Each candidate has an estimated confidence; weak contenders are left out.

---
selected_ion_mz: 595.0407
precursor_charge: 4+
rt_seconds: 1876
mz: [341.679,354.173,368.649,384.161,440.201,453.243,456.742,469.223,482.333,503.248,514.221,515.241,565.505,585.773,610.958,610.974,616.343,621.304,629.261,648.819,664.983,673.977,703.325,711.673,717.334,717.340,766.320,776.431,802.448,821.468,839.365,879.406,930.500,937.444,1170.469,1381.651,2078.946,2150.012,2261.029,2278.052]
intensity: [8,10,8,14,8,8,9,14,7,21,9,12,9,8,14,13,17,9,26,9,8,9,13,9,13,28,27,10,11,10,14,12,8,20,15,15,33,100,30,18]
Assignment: VQASYYRPGDFLTLHDDSHR - probable, 90%
Modified residues: none; Molecular formula: C105H153N31O33; Error: +3.8 ppm; Intensity explained: 48%; Source protein: Prolyl 4-hydroxylase, alpha subunit (CCNA_02912, A0A0H3CBT9); Observed mass: 2376.134 Da; Residues whose order the peaks leave open: S4-T13, D16-R20
Identified fragments: y_18 2150.01, y_17 2078.95, y_19-17 2261.03, y_18^3+ 717.34, y_6 766.32, y_5 629.26, b_9-17^2+ 503.25, y_19 2278.05, y_7 879.41, y_7^2+ 440.20

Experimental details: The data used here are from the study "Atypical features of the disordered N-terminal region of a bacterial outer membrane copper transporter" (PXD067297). Source species: Caulobacter vibrioides NA1000. Sample details: strain: NA1000; medium: PYE. Protease: trypsin. The instrument was timsTOF Pro.